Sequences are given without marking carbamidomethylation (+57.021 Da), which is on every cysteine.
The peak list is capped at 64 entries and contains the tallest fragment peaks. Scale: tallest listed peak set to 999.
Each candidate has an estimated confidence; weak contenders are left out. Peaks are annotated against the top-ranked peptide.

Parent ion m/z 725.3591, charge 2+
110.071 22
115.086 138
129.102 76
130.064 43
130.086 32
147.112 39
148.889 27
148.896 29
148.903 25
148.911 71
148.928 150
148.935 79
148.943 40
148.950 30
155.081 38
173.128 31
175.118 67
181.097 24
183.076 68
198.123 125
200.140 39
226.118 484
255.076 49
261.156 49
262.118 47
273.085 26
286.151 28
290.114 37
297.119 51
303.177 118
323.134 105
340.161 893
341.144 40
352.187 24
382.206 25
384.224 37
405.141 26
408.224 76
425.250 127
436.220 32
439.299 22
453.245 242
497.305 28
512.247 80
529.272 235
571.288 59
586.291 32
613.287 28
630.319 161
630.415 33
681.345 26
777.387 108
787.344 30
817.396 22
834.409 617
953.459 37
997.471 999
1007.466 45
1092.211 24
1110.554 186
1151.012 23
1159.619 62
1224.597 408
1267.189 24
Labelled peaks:
| m/z | ion |
|---|---|
| 175.118 | y(1) |
| 303.177 | y(2) |
| 529.272 | y(4) |
| 630.319 | y(5) |
| 777.387 | y(6) |
| 834.409 | y(7) |
| 997.471 | y(8) |
| 1110.554 | y(9) |
| 1224.597 | y(10) |
| 226.118 | b(2) |
| 340.161 | b(3) |
| 453.245 | b(4) |
| 286.151 | y(2)-NH3 |
| 512.247 | y(4)-NH3 |
| 613.287 | y(5)-NH3 |
| 323.134 | b(3)-NH3 |
| 436.220 | b(4)-NH3 |
| 198.123 | a(2) |
| 425.250 | a(4) |
Candidate: PQNIYGFTPEQR (85%); alternatively (+26)-AQNIYGFTPEQR (5%)
The fragments do not clearly separate these candidates.
PTMs: none
Formula: C65H96N18O20
Precursor mass error: -0.8 ppm

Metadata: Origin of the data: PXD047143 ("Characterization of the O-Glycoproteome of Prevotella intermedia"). The sample is from Prevotella intermedia ATCC 25611 = DSM 20706. Prevotella intermedia was fractionated into membrane, soluble, detergent-extracted inner membrane and outer membrane vesicle samples to characterise its O-glycoproteome. Some membrane and vesicle samples were partially deglycosylated with trifluoromethanesulfonic acid. Proteins were separated by SDS-PAGE into 12 gel segments, digested and analysed by LC-MS/MS. Conditions of this sample: strain: ATCC 25611. Enzymatic digestion was performed using trypsin. Source instrument: Orbitrap Fusion Lumos.